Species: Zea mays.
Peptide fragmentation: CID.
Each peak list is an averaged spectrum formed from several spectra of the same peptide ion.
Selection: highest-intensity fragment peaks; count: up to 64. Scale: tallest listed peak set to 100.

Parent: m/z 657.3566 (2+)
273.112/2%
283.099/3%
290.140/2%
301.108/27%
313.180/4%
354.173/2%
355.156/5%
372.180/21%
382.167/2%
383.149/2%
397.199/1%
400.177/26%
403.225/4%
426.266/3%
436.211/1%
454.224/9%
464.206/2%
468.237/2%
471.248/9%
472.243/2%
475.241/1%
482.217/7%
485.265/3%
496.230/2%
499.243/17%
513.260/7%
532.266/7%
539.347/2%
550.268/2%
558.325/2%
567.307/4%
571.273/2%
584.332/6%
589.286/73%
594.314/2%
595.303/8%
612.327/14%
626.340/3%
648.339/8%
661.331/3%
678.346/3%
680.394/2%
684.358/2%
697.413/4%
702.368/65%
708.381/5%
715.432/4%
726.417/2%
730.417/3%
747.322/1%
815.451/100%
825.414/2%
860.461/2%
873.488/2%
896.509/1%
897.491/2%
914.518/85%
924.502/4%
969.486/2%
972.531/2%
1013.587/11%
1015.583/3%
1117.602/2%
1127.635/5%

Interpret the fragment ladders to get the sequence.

Precursor at m/z 657.3566 and 2+, hence neutral mass 1312.699 Da.

y ladder, read from the C-terminal end, beginning with water plus a proton (19.018):
y2 290.140: +271.122 = possibly D + R (order not shown)
y3 403.225: +113.085 = L/I
y4 532.266: +129.041 = E
y5 589.286: +57.020 = G
y6 702.368: +113.082 = L/I
y7 815.451: +113.083 = L/I
y8 914.518: +99.067 = V
y9 1013.587: +99.069 = V
y10 1127.635: +114.048 = N
Gap from the last y ion to MH+: 186.07 = possibly W, or A + D, or E + G (order not shown)

Beginning at a proton (1.007), read the b ions from the N-terminus:
b 301.108: +300.101 = an unresolved gap
b 400.177: +99.069 = V
b 499.243: +99.066 = V
b 612.327: +113.084 = L/I

Reading, N- to C-terminus: <186.07>NVVLLGEL<271.122> (unresolved stretches are given as masses). Mass does not tell L from I, so L stands for either.

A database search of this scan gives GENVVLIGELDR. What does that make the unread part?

The gap of 186.07 is GE, calculated 186.064.
The gap of 271.122 is DR, calculated 271.128.
Peptide mass: 1312.699 Da (calculated).

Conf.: 99%
Ions assigned: 290.14 -> y2+ | 403.23 -> y3+ | 532.27 -> y4+ | 589.29 -> y5+ | 702.37 -> y6+ | 815.45 -> y7+ | 914.52 -> y8+ | 1013.59 -> y9+ | 1127.64 -> y10+ | 301.11 -> b3+ | 400.18 -> b4+ | 499.24 -> b5+ | 612.33 -> b6+ | 571.27 -> y5-H2O+ | 684.36 -> y6-H2O+ | 896.51 -> y8-H2O+ | 897.49 -> y8-NH3+ | 283.10 -> b3-H2O+ | 382.17 -> b4-H2O+ | 383.15 -> b4-NH3+ | 482.22 -> b5-NH3+ | 594.31 -> b6-H2O+ | 595.30 -> b6-NH3+ | 708.38 -> b7-NH3+ | 273.11 -> a3+ | 372.18 -> a4+ | 471.25 -> a5+ | 584.33 -> a6+ | 648.34 -> p-H2O++ | 313.18 -> int(NVV) | 426.27 -> int(NVVL) | 472.24 -> a5+ isotope